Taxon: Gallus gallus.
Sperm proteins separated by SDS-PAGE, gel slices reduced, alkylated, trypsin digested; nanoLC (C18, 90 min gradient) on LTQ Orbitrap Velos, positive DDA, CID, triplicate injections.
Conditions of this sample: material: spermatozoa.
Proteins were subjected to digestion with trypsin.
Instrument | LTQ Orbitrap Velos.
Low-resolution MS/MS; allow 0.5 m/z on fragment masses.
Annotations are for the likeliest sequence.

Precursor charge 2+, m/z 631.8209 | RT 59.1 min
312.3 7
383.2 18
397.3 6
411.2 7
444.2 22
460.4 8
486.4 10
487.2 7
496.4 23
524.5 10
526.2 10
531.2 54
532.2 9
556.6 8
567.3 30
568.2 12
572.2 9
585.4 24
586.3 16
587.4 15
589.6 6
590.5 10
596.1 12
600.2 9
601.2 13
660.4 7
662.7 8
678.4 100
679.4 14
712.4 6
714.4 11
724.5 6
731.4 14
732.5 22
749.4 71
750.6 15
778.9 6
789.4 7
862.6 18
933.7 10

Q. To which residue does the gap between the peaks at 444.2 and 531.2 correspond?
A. The residue mass of serine (S) is 87.0, which matches the gap of 87.0.

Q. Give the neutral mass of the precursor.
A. 1261.627 Da, found by subtracting 1.00728 from the m/z and multiplying the difference by 2.

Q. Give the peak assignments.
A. 444.2: y4 | 531.2: y5 +S | 678.4: y6 +F | 749.4: y7 +A | 862.6: y8 +L | 933.7: y9 +A | 585.4: b6 | 732.5: b7 +F | 660.4: y6-H2O | 731.4: y7-H2O | 312.3: b3-H2O | 383.2: b4-H2O | 496.4: b5-H2O | 714.4: b7-H2O | 486.4: a5 | 567.3: y11²⁺ or b6-H2O | 532.2: y5 isotope | 679.4: y6 isotope

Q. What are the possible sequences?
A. ETVALAFSPDGR
ID confidence: 0.99
Other contenders: none found

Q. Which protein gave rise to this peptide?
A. Cilia and flagella associated protein 57 (CFAP57, A0A8V0ZRE1), residues 109 to 120.

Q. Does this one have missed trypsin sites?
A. It has none.

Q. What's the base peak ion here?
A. m/z 678.4: y6, the last 6 residues (FSPDGR), charge 1+.

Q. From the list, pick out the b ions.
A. b6 and b7.